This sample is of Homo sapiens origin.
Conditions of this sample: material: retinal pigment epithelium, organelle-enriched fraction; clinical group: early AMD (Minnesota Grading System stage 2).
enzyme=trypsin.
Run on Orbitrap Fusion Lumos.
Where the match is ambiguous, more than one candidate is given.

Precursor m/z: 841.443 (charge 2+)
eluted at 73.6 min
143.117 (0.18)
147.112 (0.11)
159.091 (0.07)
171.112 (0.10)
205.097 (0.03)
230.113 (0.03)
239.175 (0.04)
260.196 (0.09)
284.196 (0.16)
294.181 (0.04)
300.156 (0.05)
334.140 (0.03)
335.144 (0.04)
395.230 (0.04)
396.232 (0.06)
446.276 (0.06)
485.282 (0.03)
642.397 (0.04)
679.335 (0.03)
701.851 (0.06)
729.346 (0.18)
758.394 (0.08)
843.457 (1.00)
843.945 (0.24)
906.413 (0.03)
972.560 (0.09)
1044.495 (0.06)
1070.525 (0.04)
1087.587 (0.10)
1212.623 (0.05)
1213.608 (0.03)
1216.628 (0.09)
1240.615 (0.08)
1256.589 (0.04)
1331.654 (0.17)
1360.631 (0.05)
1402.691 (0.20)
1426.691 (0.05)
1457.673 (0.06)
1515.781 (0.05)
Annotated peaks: none
Call: none found
Observed mass: 1680.871 Da